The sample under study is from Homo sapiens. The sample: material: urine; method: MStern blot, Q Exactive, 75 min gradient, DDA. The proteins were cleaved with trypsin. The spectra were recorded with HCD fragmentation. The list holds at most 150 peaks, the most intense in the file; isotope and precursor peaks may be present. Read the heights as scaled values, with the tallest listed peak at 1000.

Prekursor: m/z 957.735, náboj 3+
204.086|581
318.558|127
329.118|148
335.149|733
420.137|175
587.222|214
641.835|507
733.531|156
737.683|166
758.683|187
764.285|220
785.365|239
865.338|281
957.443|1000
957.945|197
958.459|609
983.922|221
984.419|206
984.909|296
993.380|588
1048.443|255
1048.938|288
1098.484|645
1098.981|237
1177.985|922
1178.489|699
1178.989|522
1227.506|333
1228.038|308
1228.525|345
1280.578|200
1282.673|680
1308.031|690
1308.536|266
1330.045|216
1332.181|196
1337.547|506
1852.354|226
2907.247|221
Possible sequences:
1. AGQC[+57.0215]VC[+57.0215]VEGFRGPDC[+57.0215]AIQTC[+57.0215]PGDC[+57.0215]R selected as M+1 | 90%
Modifications: carbamidomethylation on C4, carbamidomethylation on C6, carbamidomethylation on C15, carbamidomethylation on C20 and carbamidomethylation on C24
Calculated monoisotopic mass: 2869.1823 Da
Explained intensity: 42%
Backbone bonds with an ion: 9 of 24
Protein: Tenascin-X (TNXB, P22105)
Fragment matches:
- 335.149: y2
- 420.137: internal-C[+57.0215]VC[+57.0215]
- 587.222: y5-NH3
- 764.285: y6
- 865.338: y7
- 983.922: y17(2+)
- 984.419: y17(2+) 13C
- 993.380: y8
- 1048.443: y18(2+)
- 1048.938: y18(2+) 13C
- 1177.985: y20(2+)
- 1178.489: y20(2+) 13C
- 1178.989: y20(2+) 13C2
- 1227.506: y21(2+)
- 1337.547: y11